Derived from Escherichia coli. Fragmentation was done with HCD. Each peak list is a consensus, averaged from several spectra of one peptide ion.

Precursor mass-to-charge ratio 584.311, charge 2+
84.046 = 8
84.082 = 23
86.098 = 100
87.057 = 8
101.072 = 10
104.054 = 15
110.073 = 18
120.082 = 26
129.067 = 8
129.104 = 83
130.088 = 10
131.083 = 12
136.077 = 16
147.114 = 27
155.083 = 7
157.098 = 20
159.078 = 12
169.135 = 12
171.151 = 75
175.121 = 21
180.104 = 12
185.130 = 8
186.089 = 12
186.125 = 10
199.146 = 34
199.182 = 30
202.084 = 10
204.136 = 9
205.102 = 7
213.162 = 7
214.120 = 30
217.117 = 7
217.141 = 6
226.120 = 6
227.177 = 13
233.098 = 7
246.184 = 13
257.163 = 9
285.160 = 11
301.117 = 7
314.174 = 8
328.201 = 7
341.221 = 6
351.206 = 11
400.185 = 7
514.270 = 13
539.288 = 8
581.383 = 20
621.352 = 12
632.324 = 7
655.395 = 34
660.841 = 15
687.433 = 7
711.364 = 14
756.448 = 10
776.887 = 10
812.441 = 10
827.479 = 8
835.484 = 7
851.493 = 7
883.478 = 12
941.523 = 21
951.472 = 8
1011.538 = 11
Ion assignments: 147.114 (y1+) | 204.136 (y2+) | 351.206 (y3+) | 514.270 (y4+) | 812.441 (y7+) | 883.478 (y8+) | 1011.538 (y10+) | 157.098 (b2+) | 214.120 (b3+) | 285.160 (b4+) | 130.088 (y1-NH3+) | 129.104 (a2+) | 186.125 (a3+) | 257.163 (a4+) | 84.046 (imm(Q-NH3)) | 84.082 (imm(K-NH3)) | 101.072 (imm(Q)) | 120.082 (imm(F)) | 136.077 (imm(Y))
Suggested sequence: GVGAAAQVYFGK (prob. 99%)
PTMs: none; Theoretical neutral mass: 1166.6084 Da; Bonds covered: 8 of 11; Organism: Escherichia coli